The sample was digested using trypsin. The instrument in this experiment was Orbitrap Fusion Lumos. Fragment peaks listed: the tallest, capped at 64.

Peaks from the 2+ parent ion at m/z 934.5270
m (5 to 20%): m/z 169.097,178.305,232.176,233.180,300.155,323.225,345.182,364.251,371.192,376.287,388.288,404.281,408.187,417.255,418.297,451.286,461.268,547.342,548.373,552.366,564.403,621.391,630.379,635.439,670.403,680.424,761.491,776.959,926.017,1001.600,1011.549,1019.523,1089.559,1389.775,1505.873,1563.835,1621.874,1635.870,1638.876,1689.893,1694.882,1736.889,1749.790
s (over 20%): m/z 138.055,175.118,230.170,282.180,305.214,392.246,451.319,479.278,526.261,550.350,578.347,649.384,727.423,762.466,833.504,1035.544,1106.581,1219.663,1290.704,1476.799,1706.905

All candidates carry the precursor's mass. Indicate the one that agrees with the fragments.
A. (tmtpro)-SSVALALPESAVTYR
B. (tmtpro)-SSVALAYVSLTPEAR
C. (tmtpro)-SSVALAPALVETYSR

C, i.e. (tmtpro)-SSVALAPALVETYSR. Looking at matched b and y ions, we get 13 for A, 13 for B and 15 for C.

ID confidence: 99%
Assigned peaks: internal-AP at 169.097; y1 at 175.118; internal-LAP at 282.180; tag ion at 305.214; a1 at 364.251; b1 at 392.246; y3-17 at 408.187; a2 at 451.286; b2-18 at 461.268; b2 at 479.278; y4 at 526.261; a3 at 550.350; b3 at 578.347; a4 at 621.391; b4 at 649.384; b5 at 762.466; b6 at 833.504; prec-17(2+) at 926.017; b8 at 1001.600; y9 at 1035.544; y10-17 at 1089.559; y10 at 1106.581; y11 at 1219.663; y12 at 1290.704; y13 at 1389.775; y14 at 1476.799